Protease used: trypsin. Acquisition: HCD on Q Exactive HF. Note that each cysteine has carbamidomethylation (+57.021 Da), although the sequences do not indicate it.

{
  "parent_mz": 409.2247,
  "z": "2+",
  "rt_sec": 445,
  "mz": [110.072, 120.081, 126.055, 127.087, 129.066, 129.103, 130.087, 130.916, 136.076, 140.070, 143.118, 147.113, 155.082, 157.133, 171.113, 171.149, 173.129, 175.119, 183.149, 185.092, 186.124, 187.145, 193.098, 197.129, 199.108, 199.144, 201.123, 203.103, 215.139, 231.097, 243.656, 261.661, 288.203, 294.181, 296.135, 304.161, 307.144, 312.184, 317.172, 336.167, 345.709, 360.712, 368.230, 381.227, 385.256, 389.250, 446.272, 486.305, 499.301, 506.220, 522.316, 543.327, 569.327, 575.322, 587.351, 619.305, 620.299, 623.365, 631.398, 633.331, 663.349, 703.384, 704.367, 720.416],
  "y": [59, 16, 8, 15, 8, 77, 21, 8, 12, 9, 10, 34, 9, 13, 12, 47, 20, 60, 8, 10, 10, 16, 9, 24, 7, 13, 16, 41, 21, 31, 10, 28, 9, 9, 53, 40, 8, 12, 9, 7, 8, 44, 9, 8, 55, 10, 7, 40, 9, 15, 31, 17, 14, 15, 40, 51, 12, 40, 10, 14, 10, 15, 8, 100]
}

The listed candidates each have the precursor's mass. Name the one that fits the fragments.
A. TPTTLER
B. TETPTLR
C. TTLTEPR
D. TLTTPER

B = TETPTLR.

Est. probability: 0.98
Ions assigned:
175.119  y1
203.103  a2
486.305  y4
587.351  y5
231.097  b2
389.250  y3
243.656  y4(2+)
288.203  y2
294.181  y5(2+)